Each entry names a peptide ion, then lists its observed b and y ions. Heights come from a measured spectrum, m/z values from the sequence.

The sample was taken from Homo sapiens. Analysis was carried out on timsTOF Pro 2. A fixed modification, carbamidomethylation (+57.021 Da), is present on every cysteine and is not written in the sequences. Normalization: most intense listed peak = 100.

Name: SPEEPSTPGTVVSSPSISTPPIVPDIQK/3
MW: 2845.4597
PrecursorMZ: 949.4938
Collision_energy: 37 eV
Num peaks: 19
388.26 14 y3
443.18 19 b4
455.27 49 y8^2+
503.80 100 y9^2+
597.84 49 y11^2+
600.34 61 y5
699.40 36 y6
728.31 38 b7
746.42 48 y14^2+
789.94 82 y15^2+
909.54 33 y8
983.43 35 b10
1006.59 67 y9
1082.50 4 b11
1107.64 51 y10
1181.57 48 b12
1194.67 52 y11
1268.60 36 b13
1355.63 20 b14

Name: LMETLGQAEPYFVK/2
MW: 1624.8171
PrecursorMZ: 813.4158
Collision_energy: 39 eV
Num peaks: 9
475.22 69 b4
556.31 100 y4
588.31 6 b5
653.37 42 y5
773.39 62 b7
782.41 36 y6
853.45 18 y7
973.47 22 b9
1038.53 29 y9

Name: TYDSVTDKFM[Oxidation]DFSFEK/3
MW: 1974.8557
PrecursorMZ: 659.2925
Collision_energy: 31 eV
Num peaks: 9
265.12 52 b2
467.18 47 b4
657.32 7 y5
705.82 70 y11^2+
755.35 80 y12^2+
777.33 100 b13^2+
798.87 25 y13^2+
856.38 75 y14^2+
937.91 15 y15^2+

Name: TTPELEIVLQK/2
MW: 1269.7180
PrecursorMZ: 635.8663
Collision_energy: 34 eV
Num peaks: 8
388.26 77 y3
487.32 52 y4
600.41 67 y5
729.45 57 y6
842.53 100 y7
883.48 47 b8
971.58 53 y8
1068.63 55 y9

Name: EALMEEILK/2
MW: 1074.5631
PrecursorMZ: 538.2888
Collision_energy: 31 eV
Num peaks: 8
260.20 34 y2
314.17 44 b3
502.32 22 y4
574.25 32 b5
631.37 69 y5
762.41 100 y6
875.49 30 y7
946.53 28 y8

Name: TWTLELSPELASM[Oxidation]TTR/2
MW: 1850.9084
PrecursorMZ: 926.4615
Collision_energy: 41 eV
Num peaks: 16
288.13 83 b2
389.18 62 b3
502.27 100 b4
611.28 58 y5
631.31 42 b5
682.32 40 y6
744.39 69 b6
795.40 46 y7
831.42 32 b7
1021.50 75 y9
1108.53 27 y10
1170.60 29 b10
1221.61 17 y11
1241.64 38 b11
1350.66 65 y12
1463.74 62 y13

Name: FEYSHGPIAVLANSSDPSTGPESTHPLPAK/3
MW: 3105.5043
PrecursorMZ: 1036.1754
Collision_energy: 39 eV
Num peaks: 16
315.20 49 y3
525.34 71 y5
527.21 68 b4
662.40 100 y6
664.27 14 b5
700.35 70 b13^2+
709.87 70 y14^2+
721.29 59 b6
743.87 18 b14^2+
763.45 34 y7
931.43 74 b8
1101.54 59 b10
1193.62 68 y24^2+
1214.62 45 b11
1418.73 13 y14
1688.79 28 b16

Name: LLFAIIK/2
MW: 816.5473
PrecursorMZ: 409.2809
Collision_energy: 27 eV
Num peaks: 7
260.20 100 y2
373.28 88 y3
444.32 66 y4
445.28 74 b4
558.36 56 b5
591.39 64 y5
704.47 78 y6

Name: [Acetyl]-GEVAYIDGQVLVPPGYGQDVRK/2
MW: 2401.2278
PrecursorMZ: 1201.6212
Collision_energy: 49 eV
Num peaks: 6
847.38 24 b8
975.44 60 b9
1074.51 100 b10
1187.59 43 b11
1215.65 69 y11
1328.73 17 y12